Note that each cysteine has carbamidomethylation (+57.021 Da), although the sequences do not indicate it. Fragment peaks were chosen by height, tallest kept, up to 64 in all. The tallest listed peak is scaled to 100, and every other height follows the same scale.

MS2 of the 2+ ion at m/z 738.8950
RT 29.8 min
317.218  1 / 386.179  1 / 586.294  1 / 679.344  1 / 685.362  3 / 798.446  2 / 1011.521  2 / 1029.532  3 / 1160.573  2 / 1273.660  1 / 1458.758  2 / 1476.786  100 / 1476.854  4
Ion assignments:
  317.218 y3 +IGK
  679.344 y7
  386.179 b3 +RND
  586.294 b5 +TV
  685.362 b6 +V
  798.446 b7 +L
  1029.532 b10 +SSG
  1160.573 b11 +M
  1273.660 b12 +I
  1011.521 b10-18
  1476.786 prec
Leading candidate: RNDTVVLSSGMIGK [very high, 99%]
Modified residues: none
Elemental formula: C61H109N19O21S
Cleavages seen: 7 of 13
Source protein: Sec translocon accessory complex subunit YajC (CCNA_02071, A0A0H3CB17)
Taxon: Caulobacter vibrioides
Order not shown by the fragments: R1-D3, T4-V5, S8-G10, G13-K14

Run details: Origin (species): Caulobacter vibrioides NA1000. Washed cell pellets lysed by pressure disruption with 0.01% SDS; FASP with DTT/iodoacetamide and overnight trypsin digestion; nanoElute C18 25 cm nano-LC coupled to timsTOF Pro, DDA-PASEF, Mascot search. Recorded for this sample: strain: NA1000; material: whole cells. Proteins were proteolysed with trypsin. For these measurements the instrument was timsTOF Pro.